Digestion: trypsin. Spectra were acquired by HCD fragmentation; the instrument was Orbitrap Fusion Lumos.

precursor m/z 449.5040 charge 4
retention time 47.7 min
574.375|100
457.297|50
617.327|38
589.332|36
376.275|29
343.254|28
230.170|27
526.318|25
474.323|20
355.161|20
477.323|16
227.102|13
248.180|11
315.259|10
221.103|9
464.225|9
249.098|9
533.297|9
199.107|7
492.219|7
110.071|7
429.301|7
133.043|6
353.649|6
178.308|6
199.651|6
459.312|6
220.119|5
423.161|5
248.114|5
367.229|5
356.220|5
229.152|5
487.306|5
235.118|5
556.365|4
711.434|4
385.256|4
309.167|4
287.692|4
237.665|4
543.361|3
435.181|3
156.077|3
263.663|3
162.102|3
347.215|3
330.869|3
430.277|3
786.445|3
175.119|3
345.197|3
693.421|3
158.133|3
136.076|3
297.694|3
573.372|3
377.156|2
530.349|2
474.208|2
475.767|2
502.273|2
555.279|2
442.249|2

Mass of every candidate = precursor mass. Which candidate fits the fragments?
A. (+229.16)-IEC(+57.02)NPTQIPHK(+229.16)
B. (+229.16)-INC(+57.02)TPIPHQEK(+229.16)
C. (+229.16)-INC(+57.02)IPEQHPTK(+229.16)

It's C: (+229.16)-INC(+57.02)IPEQHPTK(+229.16). b and y ions matched: 2 for A, 4 for B and 10 for C.

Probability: 0.99
Assignments: y(3) 574.375 | b(2) 457.297 | b(3) 617.327 | a(3) 589.332 | y(1) 376.275 | b(1) 343.254 | cleaved tag 230.170 | internal PEQ 355.161 | y(2) 477.323 | internal PE 227.102 | a(1) 315.259 | internal QHPT 464.225 | y(7)++ 533.297 | internal PT 199.107 | internal PEQH 492.219 | H immonium 110.071 | a(2) 429.301 | C(cam) immonium 133.043 | y(2)-H2O 459.312 | y(4)++ 356.220 | internal HP 235.118 | y(3)-H2O 556.365 | y(4) 711.434 | y(3)++ 287.692 | y(4)-H2O++ 347.215 | y(4)-H2O 693.421 | y(6)-H2O++ 475.767